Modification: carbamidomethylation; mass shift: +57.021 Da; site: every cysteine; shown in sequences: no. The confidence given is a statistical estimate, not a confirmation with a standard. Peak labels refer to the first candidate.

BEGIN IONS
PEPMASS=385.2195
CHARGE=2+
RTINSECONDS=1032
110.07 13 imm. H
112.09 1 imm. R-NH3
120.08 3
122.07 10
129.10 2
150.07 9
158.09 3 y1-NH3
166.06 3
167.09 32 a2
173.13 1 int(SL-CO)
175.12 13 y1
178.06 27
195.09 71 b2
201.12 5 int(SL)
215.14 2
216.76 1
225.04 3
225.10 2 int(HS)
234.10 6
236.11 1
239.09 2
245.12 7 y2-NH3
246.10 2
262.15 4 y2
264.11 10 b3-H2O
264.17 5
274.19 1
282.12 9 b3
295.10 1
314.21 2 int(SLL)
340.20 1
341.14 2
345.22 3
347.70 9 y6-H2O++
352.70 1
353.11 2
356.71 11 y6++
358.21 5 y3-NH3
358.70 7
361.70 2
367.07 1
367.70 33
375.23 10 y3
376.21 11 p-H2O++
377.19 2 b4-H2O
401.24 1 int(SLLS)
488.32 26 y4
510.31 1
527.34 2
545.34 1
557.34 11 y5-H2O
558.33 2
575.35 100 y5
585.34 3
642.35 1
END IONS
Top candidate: GHSLLSR
Reliability: confident, 99%
Elemental formula: C32H56N12O10; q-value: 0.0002; Protein match: Glutaredoxin-related protein (A0A0F7SM71); Observed mass: 768.424 Da

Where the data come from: Sample species: Phaffia rhodozyma. The study asks how the E3 ubiquitin ligase PTR1 regulates carotenoid, sterol and lipid metabolism in the astaxanthin-producing yeast Xanthophyllomyces dendrorhous. Ubiquitinated peptides from wild-type strain CBS 6938 cells were compared with those from a PTR1-disrupted mutant. Experimental condition: strain: CBS 6938; genotype: wild type; material: cells; time: 12 h culture; extract: K-ε-GG ubiquitin remnant peptide enrichment. Digestion protease: trypsin. Instrument: Q Exactive HF-X; fragmentation: HCD.